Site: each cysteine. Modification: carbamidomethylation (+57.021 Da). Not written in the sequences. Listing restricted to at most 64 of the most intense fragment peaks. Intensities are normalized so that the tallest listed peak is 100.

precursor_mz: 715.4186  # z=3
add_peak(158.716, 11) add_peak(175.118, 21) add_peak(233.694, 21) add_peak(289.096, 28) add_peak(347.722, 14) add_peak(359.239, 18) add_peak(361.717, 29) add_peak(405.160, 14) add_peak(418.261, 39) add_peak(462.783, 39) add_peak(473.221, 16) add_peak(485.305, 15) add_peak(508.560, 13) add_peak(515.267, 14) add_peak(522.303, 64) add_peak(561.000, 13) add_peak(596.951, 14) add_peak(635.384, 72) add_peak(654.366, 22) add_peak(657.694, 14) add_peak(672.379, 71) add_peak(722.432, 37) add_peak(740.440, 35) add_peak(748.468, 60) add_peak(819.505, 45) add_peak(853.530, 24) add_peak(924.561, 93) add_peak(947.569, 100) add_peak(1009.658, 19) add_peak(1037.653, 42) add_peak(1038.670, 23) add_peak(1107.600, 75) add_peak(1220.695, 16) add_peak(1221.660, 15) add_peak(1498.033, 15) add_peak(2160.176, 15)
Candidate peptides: {"RAALGLGTLALCGAALLYLAR": 0.99}
Protein: Beta-1,3-galactosyltransferase 6 (B3GALT6, Q96L58); Residues: 11-31; Protein's organism: Homo sapiens; Observed mass: 2143.234 Da; Stretches of unproven order: R1-T8, G13-A14, L19-A20
Fragment ions: 175.118 y(1) | 359.239 y(3) | 522.303 y(4) | 635.384 y(5) | 748.468 y(6) | 819.505 y(7) | 947.569 y(9) | 1107.600 y(10) | 1220.695 y(11) | 740.440 b(8) | 853.530 b(9) | 924.561 b(10) | 462.783 b(10)²⁺ | 1037.653 b(11) | 722.432 b(8)-H2O | 361.717 b(8)-H2O²⁺ | 418.261 b(9)-H2O²⁺ | 654.366 b(14)-H2O²⁺ | 1009.658 a(11) | 289.096 CGA internal | 1038.670 b(11) M+1

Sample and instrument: The sample analysed here came from Homo sapiens. Acquisition was done on Q Exactive.